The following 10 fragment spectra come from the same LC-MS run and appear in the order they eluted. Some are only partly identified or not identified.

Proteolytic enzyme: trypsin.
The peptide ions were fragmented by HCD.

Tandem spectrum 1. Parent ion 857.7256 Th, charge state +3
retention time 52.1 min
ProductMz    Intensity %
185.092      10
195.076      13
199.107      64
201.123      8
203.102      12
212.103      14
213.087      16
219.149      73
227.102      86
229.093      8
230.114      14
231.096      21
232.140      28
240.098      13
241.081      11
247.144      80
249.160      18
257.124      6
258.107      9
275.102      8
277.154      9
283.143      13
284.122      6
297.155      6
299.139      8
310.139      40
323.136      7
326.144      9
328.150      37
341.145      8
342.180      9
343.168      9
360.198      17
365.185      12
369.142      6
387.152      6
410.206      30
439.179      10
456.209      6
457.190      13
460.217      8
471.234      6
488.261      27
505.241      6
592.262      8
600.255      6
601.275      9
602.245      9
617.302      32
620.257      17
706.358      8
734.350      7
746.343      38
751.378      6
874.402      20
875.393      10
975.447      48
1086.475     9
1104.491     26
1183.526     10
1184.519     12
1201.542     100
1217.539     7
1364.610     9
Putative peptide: VFYLGGNP[Oxidation]ETEFPETQEEQQGR (60%)
Fragment annotation: 232.14: y2; 360.20: y3; 488.26: y4; 617.30: y5; 746.34: y6; 874.40: y7; 975.45: y8; 1104.49: y9; 1201.54: y10; 601.28: y10++; 247.14: b2; 410.21: b3; 751.38: b7; 343.17: y3-NH3; 471.23: y4-NH3; 1086.48: y9-H2O; 1183.53: y10-H2O; 1184.52: y10-NH3; 734.35: b7-NH3; 219.15: a2; 199.11: int PE-CO; 203.10: int ET-CO; 212.10: int TQ-H2O; 213.09: int ET-H2O; 227.10: int PE; 229.09: int GGN; 230.11: int TQ; 231.10: int ET; 240.10: int QE-H2O; 249.16: int YL-CO; 257.12: int QQ; 258.11: int QE; 277.15: int YL; 310.14: int PET-H2O; 328.15: int PET; 369.14: int QEE-H2O; 387.15: int QEE; 456.21: int PETQ; 620.26: int P[Oxidation]ETEF

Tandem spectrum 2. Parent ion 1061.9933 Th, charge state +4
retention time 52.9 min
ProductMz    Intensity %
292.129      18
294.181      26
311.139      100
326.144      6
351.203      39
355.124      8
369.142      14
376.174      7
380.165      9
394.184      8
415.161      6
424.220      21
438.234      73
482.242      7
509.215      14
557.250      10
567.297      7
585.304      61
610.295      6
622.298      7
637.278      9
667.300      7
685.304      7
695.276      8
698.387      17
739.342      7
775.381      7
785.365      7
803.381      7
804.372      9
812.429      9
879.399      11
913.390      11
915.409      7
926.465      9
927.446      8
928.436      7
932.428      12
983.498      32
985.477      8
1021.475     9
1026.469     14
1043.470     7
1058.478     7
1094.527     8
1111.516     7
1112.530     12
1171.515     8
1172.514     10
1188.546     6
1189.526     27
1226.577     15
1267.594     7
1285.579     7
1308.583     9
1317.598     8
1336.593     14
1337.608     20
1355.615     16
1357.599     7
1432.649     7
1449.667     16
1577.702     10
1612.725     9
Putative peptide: FYLAGNHEQEFLQYQHQQGGKQEQENEGNNIFSGFK as its M+1 isotope (95%)
Modified residues: none
Bond coverage: 20 of 35
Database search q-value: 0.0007
Fragment annotation: 294.18: y2; 351.20: y3; 438.23: y4; 585.30: y5; 698.39: y6; 812.43: y7; 926.47: y8; 983.50: y9; 1112.53: y10; 1226.58: y11; 1355.62: y12; 1612.73: y14; 311.14: b2; 424.22: b3; 803.38: b7; 932.43: b8; 1189.53: b10; 1336.59: b11; 1449.67: b12; 1188.55: b20++; 1317.60: b34+++; 567.30: y5-H2O; 1094.53: y10-H2O; 1337.61: y12-H2O; 1111.52: y20-NH3++; 785.37: b7-H2O; 915.41: b8-NH3; 1043.47: b9-NH3; 1171.52: b10-H2O; 1172.51: b10-NH3; 1432.65: b12-NH3; 1058.48: b17-H2O++; 292.13: int QY; 380.17: int AGNH; 394.18: int QHQ

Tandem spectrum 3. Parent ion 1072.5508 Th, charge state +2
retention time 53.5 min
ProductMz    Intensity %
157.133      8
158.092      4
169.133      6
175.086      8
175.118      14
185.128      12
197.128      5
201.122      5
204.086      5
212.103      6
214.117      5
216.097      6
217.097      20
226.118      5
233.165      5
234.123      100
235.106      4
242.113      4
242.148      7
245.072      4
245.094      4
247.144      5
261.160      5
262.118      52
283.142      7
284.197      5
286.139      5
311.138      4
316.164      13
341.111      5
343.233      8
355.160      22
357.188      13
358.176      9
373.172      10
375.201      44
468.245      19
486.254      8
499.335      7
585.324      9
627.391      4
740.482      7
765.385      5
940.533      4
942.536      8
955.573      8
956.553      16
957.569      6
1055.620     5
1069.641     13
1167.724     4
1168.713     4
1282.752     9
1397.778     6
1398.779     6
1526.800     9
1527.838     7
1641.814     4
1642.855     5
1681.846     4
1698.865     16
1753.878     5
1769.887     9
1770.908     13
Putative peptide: NFLAGDEDNVISQ[Deamidated]IQRPVK (95%)
Modified residues: deamidation on Q13
Bond coverage: 14 of 18
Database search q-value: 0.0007
Fragment annotation: 343.23: y3; 499.34: y4; 627.39: y5; 740.48: y6; 956.55: y8; 1069.64: y9; 1168.71: y10; 1282.75: y11; 1397.78: y12; 1526.80: y13; 1641.81: y14; 1698.87: y15; 1769.89: y16; 262.12: b2; 375.20: b3; 1681.85: y15-NH3; 245.09: b2-NH3; 357.19: b3-H2O; 358.18: b3-NH3; 234.12: a2; 157.13: int LA-CO; 169.13: int PV-CO; 185.13: int LA; 197.13: int PV; 201.12: int IS; 214.12: int NV; 233.17: int FL-CO; 242.15: int IQ; 261.16: int FL; 1398.78: y12 isotope

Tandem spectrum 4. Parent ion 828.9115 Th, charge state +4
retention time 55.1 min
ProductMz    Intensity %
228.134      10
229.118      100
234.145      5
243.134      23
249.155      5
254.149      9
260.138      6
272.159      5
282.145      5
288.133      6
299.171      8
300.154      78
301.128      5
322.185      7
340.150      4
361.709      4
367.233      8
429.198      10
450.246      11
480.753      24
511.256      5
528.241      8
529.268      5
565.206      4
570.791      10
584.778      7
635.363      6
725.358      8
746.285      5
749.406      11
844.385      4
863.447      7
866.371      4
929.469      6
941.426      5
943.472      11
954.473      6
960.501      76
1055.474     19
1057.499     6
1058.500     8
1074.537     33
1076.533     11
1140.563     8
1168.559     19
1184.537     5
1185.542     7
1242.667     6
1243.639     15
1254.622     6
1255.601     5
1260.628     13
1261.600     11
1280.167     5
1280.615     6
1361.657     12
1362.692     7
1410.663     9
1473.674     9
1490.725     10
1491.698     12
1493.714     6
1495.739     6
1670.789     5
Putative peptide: LDALEPDNRIESEGGLIETWNPNNK[Carbamidomethyl]QFR (40%)
Fragment annotation: 322.19: y2; 450.25: y3; 635.36: y4; 749.41: y5; 863.45: y6; 960.50: y7; 480.75: y7++; 1074.54: y8; 1260.63: y9; 1361.66: y10; 1490.73: y11; 229.12: b2; 300.15: b3; 943.47: y7-NH3; 1057.50: y8-NH3; 529.27: y8-NH3++; 1473.67: y11-NH3; 282.15: b3-H2O; 1168.56: b21-NH3++; 272.16: a3; 228.13: int GGL; 243.13: int LE; 260.14: int TW-CO; 288.13: int TW; 301.13: int WN; 429.20: int DALE; 725.36: int PDNRIE; 1058.50: y8-NH3 isotope

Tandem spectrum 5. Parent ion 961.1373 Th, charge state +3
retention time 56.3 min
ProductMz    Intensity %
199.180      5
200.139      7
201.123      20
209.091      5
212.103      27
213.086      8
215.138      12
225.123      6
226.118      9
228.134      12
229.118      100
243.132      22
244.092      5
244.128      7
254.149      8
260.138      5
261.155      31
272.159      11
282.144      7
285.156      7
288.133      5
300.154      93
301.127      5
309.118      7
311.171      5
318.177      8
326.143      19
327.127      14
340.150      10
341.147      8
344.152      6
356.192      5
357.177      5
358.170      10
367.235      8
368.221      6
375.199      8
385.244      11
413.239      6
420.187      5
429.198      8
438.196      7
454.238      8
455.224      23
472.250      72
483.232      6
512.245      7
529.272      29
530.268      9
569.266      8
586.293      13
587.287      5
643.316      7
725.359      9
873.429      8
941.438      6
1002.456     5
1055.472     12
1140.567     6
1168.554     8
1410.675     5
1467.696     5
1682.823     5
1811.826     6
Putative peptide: LDALE[Carbamidomethyl]PDNRIESEGGLIETWNPNNK (15%) / LDALEPDNRIE[Carbamidomethyl]SEGGLIETWNPNNK (10%) / LDALEPD[Carbamidomethyl]NRIESEGGLIETWNPNNK (10%)
Fragment annotation, assuming the first: 261.16: y2; 375.20: y3; 472.25: y4; 586.29: y5; 1002.46: y8; 229.12: b2; 300.15: b3; 413.24: b4; 1410.68: b12; 244.13: y2-NH3; 358.17: y3-NH3; 454.24: y4-H2O; 455.22: y4-NH3; 569.27: y5-NH3; 282.14: b3-H2O; 201.12: a2; 272.16: a3; 385.24: a4; 212.10: int NP; 213.09: int PD; 215.14: int IE-CO; 225.12: int IE-H2O; 228.13: int GGL; 243.13: int IE; 244.09: int EGG; 260.14: int TW-CO; 288.13: int TW; 301.13: int WN; 326.14: int NPN; 327.13: int PDN; 357.18: int EGGL; 483.23: int PDNR; 725.36: int PDNRIE

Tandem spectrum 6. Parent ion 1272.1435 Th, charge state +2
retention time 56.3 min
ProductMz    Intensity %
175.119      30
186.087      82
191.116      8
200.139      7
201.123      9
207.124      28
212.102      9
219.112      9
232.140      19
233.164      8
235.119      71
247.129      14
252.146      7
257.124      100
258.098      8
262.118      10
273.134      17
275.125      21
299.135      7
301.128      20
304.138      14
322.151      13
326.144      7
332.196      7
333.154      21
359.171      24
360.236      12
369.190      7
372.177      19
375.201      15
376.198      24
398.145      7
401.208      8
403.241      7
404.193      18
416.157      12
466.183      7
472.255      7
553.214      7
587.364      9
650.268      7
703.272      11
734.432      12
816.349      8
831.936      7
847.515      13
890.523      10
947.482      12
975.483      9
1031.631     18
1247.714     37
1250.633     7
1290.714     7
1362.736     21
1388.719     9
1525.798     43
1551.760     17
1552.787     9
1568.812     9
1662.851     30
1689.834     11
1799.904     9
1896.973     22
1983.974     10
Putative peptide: no confident match

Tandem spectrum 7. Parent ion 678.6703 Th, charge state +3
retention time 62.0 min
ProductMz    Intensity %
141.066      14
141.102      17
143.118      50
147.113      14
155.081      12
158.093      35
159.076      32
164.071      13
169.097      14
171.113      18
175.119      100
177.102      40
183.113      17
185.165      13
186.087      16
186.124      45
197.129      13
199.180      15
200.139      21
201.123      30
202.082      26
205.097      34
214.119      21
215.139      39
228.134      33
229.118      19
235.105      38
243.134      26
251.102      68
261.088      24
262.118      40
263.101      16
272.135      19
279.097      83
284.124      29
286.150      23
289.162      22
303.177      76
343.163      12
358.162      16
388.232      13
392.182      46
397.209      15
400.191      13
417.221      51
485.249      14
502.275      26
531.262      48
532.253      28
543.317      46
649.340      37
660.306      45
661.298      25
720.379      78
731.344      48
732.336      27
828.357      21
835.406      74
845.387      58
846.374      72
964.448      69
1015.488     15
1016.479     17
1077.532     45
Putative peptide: ASSN[Deamidated]LDLLGFGINAENNQR (50%) / ASSNLDLLGFGINAENNQR as its M+1 isotope (25%) / ASSNLDLLGFGIN[Deamidated]AENNQR (10%)
Fragment annotation, assuming the first: 175.12: y1; 303.18: y2; 417.22: y3; 531.26: y4; 660.31: y5; 731.34: y6; 845.39: y7; 1015.49: y9; 159.08: b2; 158.09: y1-NH3; 286.15: y2-NH3; 400.19: y3-NH3; 828.36: y7-NH3; 141.07: b2-H2O; 262.12: int GFG

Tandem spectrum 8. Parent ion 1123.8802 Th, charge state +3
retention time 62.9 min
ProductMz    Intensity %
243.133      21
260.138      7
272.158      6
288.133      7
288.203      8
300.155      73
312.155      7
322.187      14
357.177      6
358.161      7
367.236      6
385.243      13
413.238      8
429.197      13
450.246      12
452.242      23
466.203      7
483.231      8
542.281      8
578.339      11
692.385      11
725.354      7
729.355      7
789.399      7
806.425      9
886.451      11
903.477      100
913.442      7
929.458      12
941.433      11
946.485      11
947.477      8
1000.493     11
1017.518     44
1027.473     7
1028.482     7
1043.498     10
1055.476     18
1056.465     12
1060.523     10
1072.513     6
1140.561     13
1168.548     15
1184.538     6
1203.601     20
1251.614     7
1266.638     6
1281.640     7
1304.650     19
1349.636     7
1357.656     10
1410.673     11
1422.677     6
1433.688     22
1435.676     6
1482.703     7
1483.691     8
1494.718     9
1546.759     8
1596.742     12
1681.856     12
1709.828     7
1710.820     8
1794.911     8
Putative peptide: unidentified

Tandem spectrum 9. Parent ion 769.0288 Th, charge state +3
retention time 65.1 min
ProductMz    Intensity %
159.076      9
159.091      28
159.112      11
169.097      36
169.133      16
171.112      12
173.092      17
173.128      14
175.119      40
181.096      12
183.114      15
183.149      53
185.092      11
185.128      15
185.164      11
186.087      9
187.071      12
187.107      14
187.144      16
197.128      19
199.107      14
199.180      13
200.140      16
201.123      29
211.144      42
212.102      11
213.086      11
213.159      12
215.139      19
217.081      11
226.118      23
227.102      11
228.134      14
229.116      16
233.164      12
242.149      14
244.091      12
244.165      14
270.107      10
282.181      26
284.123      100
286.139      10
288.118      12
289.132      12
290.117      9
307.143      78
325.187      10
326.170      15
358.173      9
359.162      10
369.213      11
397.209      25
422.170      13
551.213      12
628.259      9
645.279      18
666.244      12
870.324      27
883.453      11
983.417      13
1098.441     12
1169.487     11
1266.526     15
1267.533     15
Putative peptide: none found

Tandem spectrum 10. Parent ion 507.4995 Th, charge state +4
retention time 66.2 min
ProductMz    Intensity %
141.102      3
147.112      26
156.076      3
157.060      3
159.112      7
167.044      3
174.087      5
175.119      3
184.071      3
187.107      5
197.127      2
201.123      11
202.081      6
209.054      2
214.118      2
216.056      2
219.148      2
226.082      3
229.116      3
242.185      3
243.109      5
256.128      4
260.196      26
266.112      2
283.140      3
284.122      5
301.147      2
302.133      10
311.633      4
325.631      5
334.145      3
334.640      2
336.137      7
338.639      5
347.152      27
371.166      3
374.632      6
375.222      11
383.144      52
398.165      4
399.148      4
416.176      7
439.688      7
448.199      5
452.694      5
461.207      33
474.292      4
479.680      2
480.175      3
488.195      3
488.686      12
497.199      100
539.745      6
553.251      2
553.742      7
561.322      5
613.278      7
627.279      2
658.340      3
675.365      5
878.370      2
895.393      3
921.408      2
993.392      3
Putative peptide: NQQLQDLDLFVNSVDLK + a calcium ion in place of two protons (+37.947 Da) (site open) (45%) / NQQLQDLDIFVNSVDIK with a calcium ion in place of two protons (+37.947 Da) (unlocalised) (45%)
Fragment annotation, assuming the first: 147.11: y1; 260.20: y2; 375.22: y3; 474.29: y4; 561.32: y5; 675.37: y6; 243.11: b2; 371.17: b3; 878.37: b7; 993.39: b8; 242.19: y2-H2O; 658.34: y6-NH3; 226.08: b2-NH3